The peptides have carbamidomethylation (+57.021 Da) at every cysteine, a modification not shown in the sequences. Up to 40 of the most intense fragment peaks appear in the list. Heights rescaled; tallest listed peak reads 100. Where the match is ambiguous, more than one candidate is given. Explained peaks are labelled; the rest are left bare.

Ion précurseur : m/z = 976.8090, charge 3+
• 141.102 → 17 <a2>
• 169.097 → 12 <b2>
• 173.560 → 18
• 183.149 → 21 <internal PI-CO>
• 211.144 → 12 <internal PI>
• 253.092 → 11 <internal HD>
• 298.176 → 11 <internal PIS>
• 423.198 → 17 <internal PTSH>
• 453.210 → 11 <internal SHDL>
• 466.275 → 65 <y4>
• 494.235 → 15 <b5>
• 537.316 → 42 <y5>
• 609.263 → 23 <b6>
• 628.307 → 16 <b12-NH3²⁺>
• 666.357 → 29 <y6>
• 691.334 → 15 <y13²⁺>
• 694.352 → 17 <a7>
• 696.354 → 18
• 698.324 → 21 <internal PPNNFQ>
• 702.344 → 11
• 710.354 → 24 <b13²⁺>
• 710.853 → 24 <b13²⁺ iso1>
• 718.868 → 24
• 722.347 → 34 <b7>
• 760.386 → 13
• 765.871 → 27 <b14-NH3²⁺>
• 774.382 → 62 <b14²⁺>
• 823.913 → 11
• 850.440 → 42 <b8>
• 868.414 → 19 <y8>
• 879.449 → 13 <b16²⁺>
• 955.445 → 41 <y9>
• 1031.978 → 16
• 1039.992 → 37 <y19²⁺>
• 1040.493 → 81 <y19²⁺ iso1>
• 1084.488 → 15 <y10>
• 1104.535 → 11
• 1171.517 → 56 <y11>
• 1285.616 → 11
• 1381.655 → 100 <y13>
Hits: {"APTSHDLKPPNNFQPISESSDEAPPPR": 0.99}
Modifications: none
Chemical formula: C127H194N36O44
Calculated monoisotopic mass: 2927.4050 Da
Error: +0.1 ppm
Cleavages seen: 14 of 26
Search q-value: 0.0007
Neutral mass: 2927.405 Da
Order taken from the database: A1-P2, T3-H5, P9-F13, P15-I16, S20-D21, P24-R27

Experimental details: Enzyme: trypsin. Recorded on Orbitrap Fusion.